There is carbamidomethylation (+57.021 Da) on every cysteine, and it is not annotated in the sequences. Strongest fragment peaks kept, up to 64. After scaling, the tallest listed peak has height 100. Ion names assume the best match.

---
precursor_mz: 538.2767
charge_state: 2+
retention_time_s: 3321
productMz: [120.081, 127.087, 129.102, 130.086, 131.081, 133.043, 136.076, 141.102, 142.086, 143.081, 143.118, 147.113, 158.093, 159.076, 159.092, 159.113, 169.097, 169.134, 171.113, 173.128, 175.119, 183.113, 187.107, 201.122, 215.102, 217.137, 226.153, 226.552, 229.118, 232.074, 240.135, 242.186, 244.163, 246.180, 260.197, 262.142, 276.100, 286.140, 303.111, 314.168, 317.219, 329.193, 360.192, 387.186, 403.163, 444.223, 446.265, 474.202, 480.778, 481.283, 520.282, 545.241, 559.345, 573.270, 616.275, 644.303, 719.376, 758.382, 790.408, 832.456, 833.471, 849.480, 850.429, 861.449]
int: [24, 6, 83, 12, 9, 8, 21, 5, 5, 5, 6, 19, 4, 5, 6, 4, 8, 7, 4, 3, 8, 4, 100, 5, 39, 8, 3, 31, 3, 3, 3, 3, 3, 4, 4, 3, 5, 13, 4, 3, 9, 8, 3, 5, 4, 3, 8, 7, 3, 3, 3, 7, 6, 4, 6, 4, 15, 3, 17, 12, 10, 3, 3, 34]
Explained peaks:
mz,ion
147.113,y1
246.180,y2
317.219,y3
446.265,y4
559.345,y5
719.376,y6
360.192,y6++
790.408,y7
861.449,y8
215.102,b2
286.140,b3
129.102,y1-H2O
130.086,y1-NH3
187.107,a2
143.081,AA internal
143.118,VA-CO internal
171.113,VA internal
232.074,AC internal
303.111,AAC internal
403.163,CLE internal
474.202,ACLE internal
133.043,imm(C(cam))
Proposed peptide: DVAACLEAVK
Match confidence: 99%
PTMs: only the fixed ones; Share of listed intensity explained: 60%; Backbone bonds with an ion: 8 of 9; From protein: 8-amino-7-ketopelargonate synthase (Ferpe_1636, H9UDV1); Position in protein: 279-288; Peptide ends: one end was not made by the enzyme; Order not fixed by the main ion series: D1-V2

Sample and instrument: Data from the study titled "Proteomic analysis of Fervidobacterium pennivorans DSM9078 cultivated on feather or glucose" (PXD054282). Sample: Fervidobacterium pennivorans DSM 9078. Sample conditions: strain: DSM 9078; genome: CP003260. Cleaved with trypsin. Spectra from Orbitrap Exploris 480.